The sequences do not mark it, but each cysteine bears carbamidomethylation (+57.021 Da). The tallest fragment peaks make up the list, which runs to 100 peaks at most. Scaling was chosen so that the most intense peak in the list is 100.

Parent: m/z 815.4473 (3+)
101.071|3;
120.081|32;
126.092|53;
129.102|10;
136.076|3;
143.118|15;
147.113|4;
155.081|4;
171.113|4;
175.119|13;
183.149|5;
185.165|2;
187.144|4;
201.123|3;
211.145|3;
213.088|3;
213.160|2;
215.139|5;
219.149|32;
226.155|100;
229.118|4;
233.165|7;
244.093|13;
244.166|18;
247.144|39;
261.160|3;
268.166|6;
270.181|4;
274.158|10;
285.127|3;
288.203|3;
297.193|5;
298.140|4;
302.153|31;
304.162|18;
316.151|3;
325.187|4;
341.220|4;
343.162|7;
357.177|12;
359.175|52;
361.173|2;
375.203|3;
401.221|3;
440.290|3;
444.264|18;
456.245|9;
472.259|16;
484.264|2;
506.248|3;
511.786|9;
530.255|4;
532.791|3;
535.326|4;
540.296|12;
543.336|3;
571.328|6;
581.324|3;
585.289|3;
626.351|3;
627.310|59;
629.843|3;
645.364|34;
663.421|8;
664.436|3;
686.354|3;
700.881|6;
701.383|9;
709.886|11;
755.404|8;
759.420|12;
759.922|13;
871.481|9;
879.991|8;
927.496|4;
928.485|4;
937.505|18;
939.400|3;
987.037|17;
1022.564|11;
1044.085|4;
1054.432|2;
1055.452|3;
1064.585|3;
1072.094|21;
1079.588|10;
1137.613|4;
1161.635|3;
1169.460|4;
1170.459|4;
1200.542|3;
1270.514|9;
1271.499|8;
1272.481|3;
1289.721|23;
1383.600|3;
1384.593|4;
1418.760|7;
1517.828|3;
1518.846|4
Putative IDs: {"K(ac)MGLVDQLVEPLGPGLKPPEER": 0.50, "(ac)-KMGLVDQLVEPLGPGLKPPEER": 0.50}
From protein: Trifunctional enzyme subunit alpha, mitochondrial (HADHA, P40939)
Location: 214-235
Organism: Homo sapiens
Measured neutral mass: 2443.320 Da
Assigned peaks (first sequence):
y1	175.119
y2	304.162
y4	530.255
y5	627.310
y6	755.404
y9	1022.564
y9++	511.786
y10	1079.588
y10++	540.296
y12	1289.721
y12++	645.364
y13	1418.760
y13++	709.886
y14	1517.828
y14++	759.420
y16++	879.991
y17++	937.505
y18++	987.037
y20++	1072.094
y21++	1137.613
b2	302.153
b3	359.175
b4	472.259
b5	571.328
b6	686.354
b8	927.496
y13-H2O++	700.881
y16-NH3++	871.481
b2-NH3	285.127
a1	143.118
a2	274.158
a4	444.264
a5	543.336
int(GP)	155.081
int(GL)	171.113
int(PL-CO)	183.149
int(LV-CO)	185.165
int(VE-CO)	201.123
int(PL)	211.145
int(LV)	213.160
int(KP)	226.155
int(VE)	229.118
int(DQ)	244.093
int(PLG)	268.166
int(GLV)	270.181
int(LGPG)	325.187
int(QLV)	341.220
int(VDQ)	343.162
int(DQL)	357.177
int(MGLV)	401.221
int(LVDQ)	456.245
int(PLGPGL)	535.326
imm(Q)	101.071
imm(K(ac)-NH3)	126.092
y13-H2O++ isotope	701.383
y14++ isotope	759.922

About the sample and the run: Sample organism: Homo sapiens. The sample: method: Q Exactive, LC-MS/MS. Proteolysis: trypsin. Fragmentation = HCD.